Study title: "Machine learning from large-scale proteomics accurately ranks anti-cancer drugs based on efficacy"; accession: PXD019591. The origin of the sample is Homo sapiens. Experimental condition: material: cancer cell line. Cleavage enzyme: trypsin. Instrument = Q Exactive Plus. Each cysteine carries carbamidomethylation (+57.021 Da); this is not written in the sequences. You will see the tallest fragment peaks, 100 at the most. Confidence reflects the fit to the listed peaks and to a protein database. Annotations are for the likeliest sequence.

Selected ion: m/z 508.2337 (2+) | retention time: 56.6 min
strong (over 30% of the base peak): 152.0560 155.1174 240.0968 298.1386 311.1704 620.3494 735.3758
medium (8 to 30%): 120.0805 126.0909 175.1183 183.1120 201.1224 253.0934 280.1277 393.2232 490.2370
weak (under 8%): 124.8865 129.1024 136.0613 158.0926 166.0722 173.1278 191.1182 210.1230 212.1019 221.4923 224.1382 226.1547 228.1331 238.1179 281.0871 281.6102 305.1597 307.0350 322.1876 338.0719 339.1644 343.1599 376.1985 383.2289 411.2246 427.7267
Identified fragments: 175.1183 = y1 +R, 322.1876 = y2 +F, 393.2232 = y3 +A, 620.3494 = y5 +IN, 735.3758 = y6 +D, 281.0871 = b2 +S[Phospho]L, 158.0926 = y1-NH3, 305.1597 = y2-NH3, 376.1985 = y3-NH3, 490.2370 = y4-NH3, 183.1120 = b2-H3PO4, 298.1386 = b3-H3PO4, 411.2246 = b4-H3PO4, 253.0934 = a2, 228.1331 = int IN, 343.1599 = int DIN, 120.0805 = Imm-F
Candidate peptides: {"S[Phospho]LDINAFR": "high, 99%"}
PTMs: phosphorylation on S1; Monoisotopic mass: 1014.4536 Da; Error: -0.7 ppm; Matched intensity: 57%; Bonds covered: 5 of 7; Protein match: Stromal membrane-associated protein 2 (SMAP2, Q8WU79); Protein positions: 127-134; Protein's organism: Homo sapiens; Precursor neutral mass: 1014.453 Da